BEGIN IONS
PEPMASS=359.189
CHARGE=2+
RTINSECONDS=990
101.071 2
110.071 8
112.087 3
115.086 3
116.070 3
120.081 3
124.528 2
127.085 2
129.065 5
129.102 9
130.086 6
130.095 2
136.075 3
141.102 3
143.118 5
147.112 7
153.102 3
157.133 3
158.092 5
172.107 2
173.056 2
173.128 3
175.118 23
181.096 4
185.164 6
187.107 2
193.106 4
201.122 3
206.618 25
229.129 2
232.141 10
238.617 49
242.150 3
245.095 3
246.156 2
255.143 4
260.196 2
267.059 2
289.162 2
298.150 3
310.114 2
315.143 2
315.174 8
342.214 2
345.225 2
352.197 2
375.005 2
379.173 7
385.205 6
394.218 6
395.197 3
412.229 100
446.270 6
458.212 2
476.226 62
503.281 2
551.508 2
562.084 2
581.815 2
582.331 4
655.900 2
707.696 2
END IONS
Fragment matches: 101.071 is a2, 112.087 is imm. R-NH3, 129.065 is b2, 158.092 is y1-NH3, 175.118 is y1, 206.618 is y4-CH4SO 2+, 232.141 is y2, 238.617 is y4 2+, 242.150 is b3, 315.174 is y3-CH4SO, 379.173 is y3, 412.229 is y4-CH4SO, 476.226 is y4, 582.331 is y6-CH4SO
Likeliest peptide: AGIPM[Oxidation]GR, probability 0.95
Modified residues: oxidation on M5
Bonds covered: 5 of 6
Neutral mass: 716.363 Da

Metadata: Digestion of the proteins employed trypsin. Mass spectrometer: Q Exactive. Fragmentation method: HCD.